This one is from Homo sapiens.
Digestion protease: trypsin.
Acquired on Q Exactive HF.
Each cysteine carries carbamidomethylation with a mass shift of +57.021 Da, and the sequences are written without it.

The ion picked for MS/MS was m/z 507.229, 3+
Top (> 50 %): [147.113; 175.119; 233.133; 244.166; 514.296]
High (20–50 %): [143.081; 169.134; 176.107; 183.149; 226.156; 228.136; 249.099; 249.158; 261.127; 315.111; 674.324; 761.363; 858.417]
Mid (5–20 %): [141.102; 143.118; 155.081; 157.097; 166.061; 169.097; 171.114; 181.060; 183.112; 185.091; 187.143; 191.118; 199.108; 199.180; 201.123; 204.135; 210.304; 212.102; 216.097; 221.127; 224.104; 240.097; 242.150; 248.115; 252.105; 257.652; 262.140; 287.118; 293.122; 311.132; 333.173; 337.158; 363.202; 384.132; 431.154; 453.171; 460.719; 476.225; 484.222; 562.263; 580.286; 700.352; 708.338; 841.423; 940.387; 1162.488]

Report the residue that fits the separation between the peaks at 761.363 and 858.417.
Gap 97.054: proline (P), residue mass 97.053.

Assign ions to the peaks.
514.296 is y4; 233.133 is a2; 175.119 is y1; 858.417 is y7; 761.363 is y6; 315.111 is int. PGC; 674.324 is y5; 261.127 is b2; 257.652 is y4 2+; 1162.488 is y10

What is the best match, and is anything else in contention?
M(ox)LPGCSPSCPLER, good; MLP(ox)GCSPSCPLER, speculative

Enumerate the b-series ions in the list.
b2.